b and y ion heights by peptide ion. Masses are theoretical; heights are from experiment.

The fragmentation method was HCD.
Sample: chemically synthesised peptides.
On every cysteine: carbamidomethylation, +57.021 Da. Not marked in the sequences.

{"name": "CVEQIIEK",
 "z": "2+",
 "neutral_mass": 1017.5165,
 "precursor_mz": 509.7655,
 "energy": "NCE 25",
 "mz": [147.113,260.106,276.155,380.216,389.149,389.239,429.750,502.324,517.208,630.292,630.382,743.376,759.425,858.493,872.418],
 "intensity": [10,33,15,1,8,14,1,9,7,7,13,4,100,9,2],
 "assignment": ["y1","b2","y2","y6(2+)","b3","y3","y7(2+)","y4","b4","b5","y5","b6","y6","y7","b7"]}

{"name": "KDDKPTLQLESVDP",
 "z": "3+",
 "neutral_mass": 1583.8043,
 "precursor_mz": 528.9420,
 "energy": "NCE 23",
 "mz": [116.071,231.098,244.129,463.751,520.293,584.814,628.330,677.864,735.378,926.494],
 "intensity": [94,21,17,9,20,8,17,10,100,5],
 "assignment": ["y1","y2","b2","b8(2+)","b9(2+)","b10(2+)","b11(2+)","b12(2+)","b13(2+)","b8"]}

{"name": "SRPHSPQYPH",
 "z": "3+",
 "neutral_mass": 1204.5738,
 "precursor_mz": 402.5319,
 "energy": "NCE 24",
 "mz": [156.077,239.630,244.140,253.130,272.629,283.146,321.156,331.672,341.193,364.672,395.701,416.193,433.201,477.233,478.252,481.728,525.759,544.251,565.284,641.304,728.336,790.395,953.459],
 "intensity": [42,54,5,33,1,80,100,4,1,28,30,18,1,26,50,5,10,8,31,42,5,3,4],
 "assignment": ["y1","b4(2+)","b2","y2","y4(2+)","b5(2+)","y5(2+)","b6(2+)","b3","y6(2+)","b7(2+)","y3","y7(2+)","b8(2+)","b4","y8(2+)","b9(2+)","y4","b5","y5","y6","b7","b8"]}

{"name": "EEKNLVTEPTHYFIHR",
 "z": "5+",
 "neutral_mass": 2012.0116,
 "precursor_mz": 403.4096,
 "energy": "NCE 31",
 "mz": [175.119,286.669,312.178,357.523,368.200,425.262,436.730,487.254,501.230,535.780,572.330,600.301,614.314,650.825,735.394,872.453,973.500,1070.553],
 "intensity": [44,2,44,19,12,30,91,33,10,95,69,6,13,8,100,33,12,8],
 "assignment": ["y1","y4(2+)","y2","y8(3+)","y5(2+)","y3","y6(2+)","y7(2+)","b4","y8(2+)","y4","y9(2+)","b5","y10(2+)","y5","y6","y7","y8"]}

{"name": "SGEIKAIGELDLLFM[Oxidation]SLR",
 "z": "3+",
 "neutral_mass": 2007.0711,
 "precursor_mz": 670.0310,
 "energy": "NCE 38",
 "mz": [145.061,175.119,274.103,288.203,335.173,375.235,387.187,443.237,515.282,522.270,557.293,586.320,669.339,699.404,756.425,782.423,885.468,895.507,998.552,1010.534,1113.579,1226.663],
 "intensity": [12,31,43,5,13,32,17,4,8,39,3,37,100,35,10,48,41,16,6,15,53,9],
 "assignment": ["b2","y1","b3","y2","y5(2+)","y3","b4","b9(2+)","b5","y4","b11(2+)","b6","y5","b7","b8","y6","b9","y7","b10","y8","b11","b12"]}

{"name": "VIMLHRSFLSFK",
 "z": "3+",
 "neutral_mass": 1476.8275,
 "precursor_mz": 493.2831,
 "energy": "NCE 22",
 "mz": [147.113,213.160,344.200,375.726,442.753,492.776,511.283,567.825,592.834,633.345,689.887],
 "intensity": [3,16,1,1,2,39,6,12,2,100,17],
 "assignment": ["y1","b2","b3","b6(2+)","y7(2+)","b8(2+)","y8(2+)","y9(2+)","b10(2+)","y10(2+)","y11(2+)"]}